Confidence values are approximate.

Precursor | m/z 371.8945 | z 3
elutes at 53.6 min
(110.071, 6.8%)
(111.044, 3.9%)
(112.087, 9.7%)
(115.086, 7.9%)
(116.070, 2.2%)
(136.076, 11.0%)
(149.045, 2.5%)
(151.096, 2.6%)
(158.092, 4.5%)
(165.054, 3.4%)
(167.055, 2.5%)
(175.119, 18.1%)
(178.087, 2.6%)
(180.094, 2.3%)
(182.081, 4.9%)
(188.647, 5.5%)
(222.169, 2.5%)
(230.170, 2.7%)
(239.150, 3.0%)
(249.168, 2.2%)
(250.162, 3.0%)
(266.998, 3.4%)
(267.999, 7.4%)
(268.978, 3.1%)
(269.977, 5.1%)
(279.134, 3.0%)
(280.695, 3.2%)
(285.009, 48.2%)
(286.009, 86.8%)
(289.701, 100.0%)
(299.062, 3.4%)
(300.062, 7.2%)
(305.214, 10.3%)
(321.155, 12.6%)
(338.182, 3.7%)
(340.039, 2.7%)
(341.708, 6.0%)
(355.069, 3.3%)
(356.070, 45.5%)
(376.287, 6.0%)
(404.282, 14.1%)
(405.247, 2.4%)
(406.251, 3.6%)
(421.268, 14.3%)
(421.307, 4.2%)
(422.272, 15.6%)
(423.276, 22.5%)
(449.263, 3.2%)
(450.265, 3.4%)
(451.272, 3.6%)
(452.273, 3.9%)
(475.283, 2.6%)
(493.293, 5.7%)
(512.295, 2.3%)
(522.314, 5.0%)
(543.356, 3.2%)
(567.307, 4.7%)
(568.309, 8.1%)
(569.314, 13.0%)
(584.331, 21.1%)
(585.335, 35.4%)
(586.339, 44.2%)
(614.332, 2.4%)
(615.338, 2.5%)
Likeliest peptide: [+304.2071]-TSVPLHR (confidence 85%); else none of these (confidence 15%)
Molecular formula: C43[13C]7H85N13[15N]2O13; Calculated mass: 1112.6627 Da; Error: -0.9 ppm; Explained intensity: 9%; From protein: Thrombospondin type-1 domain-containing protein 4 (THSD4, Q6ZMP0); Organism: Homo sapiens; Precursor neutral mass: 1112.662 Da; Order taken from the database: T1-S2, P4-H6
Matched peaks:
175.119	y1
305.214	whole tag
112.087	immonium R-17
110.071	immonium H
493.293	b2
522.314	y4
158.092	y1-17
475.283	b2-18

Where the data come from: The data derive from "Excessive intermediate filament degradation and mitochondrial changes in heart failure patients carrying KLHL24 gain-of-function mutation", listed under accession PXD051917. The sample was taken from Homo sapiens. Proteins were digested with trypsin. Fragmentation: HCD; instrument: Orbitrap Exploris 480.